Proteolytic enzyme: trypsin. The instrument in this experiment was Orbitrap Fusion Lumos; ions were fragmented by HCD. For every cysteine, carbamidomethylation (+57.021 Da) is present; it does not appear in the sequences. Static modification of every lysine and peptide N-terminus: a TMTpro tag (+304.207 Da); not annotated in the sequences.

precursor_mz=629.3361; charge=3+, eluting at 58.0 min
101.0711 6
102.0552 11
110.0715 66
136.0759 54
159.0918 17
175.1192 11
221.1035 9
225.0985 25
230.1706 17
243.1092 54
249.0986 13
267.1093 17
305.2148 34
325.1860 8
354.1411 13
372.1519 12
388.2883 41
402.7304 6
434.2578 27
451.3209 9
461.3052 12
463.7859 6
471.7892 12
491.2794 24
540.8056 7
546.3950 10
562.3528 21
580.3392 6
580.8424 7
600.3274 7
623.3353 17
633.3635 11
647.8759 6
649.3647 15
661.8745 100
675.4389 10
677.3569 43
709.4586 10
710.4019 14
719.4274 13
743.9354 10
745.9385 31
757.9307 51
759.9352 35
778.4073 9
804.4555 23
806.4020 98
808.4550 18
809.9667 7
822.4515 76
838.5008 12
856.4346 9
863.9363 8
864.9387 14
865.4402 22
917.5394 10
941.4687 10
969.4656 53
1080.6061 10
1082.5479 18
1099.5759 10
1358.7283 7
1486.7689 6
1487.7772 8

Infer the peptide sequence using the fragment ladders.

The precursor at m/z 629.3361, charge 3+, has a neutral mass of 1884.986 Da.

y ions: C-terminus first, starting mass water plus a proton (19.018):
y2 243.1092: +224.0914 = perhaps H + S (order unknown)
y3 372.1519: +129.0427 = E
y4 804.4555: +432.3036 = K(+304.21)
y5 917.5394: +113.0839 = L/I
y6 1080.6061: +163.0667 = Y
Between the last y ion and the whole peptide (MH+): 805.39 = a gap that this step does not resolve

Series: b; read from: N-terminus; start: a proton (1.007):
b1 434.2578: +433.2505 = E with the terminal +304.21
b2 491.2794: +57.0216 = G
b3 677.3569: +186.0775 = W
b4 806.4020: +129.0451 = E
b5 969.4656: +163.0636 = Y
b6 1082.5479: +113.0823 = L/I

What the steps support is EGWEYLKE[224.0914 Da]; they leave the rest open. I and L are not distinguished.

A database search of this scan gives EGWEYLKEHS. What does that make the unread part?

HS weighs 224.091, for the gap of 224.0914.
Total: 1884.987 Da calculated, 1884.986 Da from the precursor.

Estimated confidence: high, 99%
Fragment ions: 102.0552 is imm E; 110.0715 is imm H; 136.0759 is imm Y; 159.0918 is imm W; 225.0985 is y2-H2O; 243.1092 is y2; 249.0986 is internal EH-H2O; 267.1093 is internal EH; 305.2148 is cleaved tag; 354.1411 is y3-H2O; 372.1519 is y3; 402.7304 is y4++; 434.2578 is b1; 491.2794 is b2; 540.8056 is y6++; 546.3950 is internal LK; 562.3528 is internal KE; 623.3353 is prec-H2O+++; 649.3647 is a3; 675.4389 is internal LKE; 677.3569 is b3; 709.4586 is internal YLK; 757.9307 is b7++; 778.4073 is a4; 804.4555 is y4; 806.4020 is b4; 822.4515 is b8++; 838.5008 is internal EYLK; 917.5394 is y5; 941.4687 is a5; 969.4656 is b5; 1080.6061 is y6; 1082.5479 is b6